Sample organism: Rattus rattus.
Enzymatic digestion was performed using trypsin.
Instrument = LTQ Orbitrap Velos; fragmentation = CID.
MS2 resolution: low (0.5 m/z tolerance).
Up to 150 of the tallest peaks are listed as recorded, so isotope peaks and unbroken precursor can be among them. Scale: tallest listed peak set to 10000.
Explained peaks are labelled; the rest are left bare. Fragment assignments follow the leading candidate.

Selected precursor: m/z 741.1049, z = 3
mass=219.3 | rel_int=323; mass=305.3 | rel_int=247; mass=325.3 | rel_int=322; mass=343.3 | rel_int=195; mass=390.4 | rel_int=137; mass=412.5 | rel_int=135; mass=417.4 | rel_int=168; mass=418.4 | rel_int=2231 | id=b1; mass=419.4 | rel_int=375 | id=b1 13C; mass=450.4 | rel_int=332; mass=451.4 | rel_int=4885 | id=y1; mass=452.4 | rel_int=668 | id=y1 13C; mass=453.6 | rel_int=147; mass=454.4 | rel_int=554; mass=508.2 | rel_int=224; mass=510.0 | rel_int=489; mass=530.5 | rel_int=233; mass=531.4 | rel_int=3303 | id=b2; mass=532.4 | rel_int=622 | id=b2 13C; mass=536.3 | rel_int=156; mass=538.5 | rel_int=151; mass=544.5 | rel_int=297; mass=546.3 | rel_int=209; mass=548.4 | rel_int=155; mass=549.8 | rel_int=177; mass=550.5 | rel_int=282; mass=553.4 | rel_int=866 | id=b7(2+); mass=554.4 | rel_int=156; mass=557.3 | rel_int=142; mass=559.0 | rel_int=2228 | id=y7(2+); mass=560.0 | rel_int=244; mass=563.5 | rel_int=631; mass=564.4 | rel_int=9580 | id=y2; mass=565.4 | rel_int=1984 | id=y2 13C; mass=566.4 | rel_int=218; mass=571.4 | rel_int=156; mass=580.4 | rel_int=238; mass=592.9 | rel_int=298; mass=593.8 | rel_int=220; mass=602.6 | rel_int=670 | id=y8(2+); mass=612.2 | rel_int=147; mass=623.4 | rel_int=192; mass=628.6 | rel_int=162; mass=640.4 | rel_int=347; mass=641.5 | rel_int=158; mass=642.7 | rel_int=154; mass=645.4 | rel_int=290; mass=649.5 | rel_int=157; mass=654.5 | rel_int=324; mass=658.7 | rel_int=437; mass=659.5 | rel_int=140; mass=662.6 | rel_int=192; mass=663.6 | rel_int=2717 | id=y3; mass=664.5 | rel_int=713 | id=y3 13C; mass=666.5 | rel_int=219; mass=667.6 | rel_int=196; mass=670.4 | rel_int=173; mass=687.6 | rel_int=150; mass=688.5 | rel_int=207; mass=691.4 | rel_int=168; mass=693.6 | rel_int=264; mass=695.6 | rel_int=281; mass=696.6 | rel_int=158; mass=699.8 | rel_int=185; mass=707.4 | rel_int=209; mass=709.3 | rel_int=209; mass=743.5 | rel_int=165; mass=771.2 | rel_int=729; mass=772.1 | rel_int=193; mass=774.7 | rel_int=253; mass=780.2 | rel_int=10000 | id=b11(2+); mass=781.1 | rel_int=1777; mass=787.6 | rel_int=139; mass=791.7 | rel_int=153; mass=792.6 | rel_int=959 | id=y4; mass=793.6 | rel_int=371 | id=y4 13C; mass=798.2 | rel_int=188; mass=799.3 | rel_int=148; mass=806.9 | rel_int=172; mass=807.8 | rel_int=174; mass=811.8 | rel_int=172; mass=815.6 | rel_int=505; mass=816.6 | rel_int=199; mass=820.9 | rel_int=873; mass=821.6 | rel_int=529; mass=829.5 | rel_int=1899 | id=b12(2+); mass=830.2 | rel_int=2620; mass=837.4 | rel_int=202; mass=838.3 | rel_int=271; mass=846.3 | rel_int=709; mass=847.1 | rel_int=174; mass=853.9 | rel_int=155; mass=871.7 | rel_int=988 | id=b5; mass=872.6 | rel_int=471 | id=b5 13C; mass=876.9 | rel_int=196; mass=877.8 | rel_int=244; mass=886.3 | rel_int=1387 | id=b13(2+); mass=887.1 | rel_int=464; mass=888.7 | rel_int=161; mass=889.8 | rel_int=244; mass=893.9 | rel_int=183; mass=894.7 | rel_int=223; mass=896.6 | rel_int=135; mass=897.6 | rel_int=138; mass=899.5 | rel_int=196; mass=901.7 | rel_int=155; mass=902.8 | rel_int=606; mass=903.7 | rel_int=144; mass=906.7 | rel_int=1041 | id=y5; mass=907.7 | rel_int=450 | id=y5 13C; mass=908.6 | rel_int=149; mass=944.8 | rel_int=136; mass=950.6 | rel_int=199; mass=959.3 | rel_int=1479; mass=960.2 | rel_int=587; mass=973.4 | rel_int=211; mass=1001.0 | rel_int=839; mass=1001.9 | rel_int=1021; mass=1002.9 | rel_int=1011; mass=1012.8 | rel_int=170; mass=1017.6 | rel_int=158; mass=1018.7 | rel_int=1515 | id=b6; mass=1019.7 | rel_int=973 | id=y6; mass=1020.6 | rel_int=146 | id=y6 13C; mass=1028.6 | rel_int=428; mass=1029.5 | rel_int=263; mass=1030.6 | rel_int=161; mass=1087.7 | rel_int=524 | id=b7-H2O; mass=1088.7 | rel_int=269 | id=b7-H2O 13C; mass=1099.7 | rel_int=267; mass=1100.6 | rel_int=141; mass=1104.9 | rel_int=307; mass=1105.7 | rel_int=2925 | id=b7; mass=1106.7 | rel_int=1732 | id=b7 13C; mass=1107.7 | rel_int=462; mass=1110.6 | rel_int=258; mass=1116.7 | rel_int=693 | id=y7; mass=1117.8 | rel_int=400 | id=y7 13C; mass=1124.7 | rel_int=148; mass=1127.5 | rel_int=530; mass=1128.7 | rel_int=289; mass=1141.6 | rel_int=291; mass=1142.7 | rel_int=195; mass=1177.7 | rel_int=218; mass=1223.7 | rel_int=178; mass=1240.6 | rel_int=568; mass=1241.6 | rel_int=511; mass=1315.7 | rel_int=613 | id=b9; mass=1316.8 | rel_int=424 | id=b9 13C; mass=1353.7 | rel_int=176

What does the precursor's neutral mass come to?
Taking the proton mass 1.00728 off the m/z and then multiplying by 3 gives 2220.293 Da.

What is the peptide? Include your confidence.
[iTRAQ8plex]-ILPDQFSPLNEVLK[iTRAQ8plex] [0.99]

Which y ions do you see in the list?
y1, y2, y3, y4, y5, y6, y7 and y8.

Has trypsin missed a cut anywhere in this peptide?
Zero missed sites.

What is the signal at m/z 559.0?
m/z 559.0 = y7(2+); the last 7 residues (PLNEVLK), charge 2+.

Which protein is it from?
DmX-like protein 1 (Dmxl1, A0A8I5ZU67, Rattus norvegicus), residues 3044 to 3057.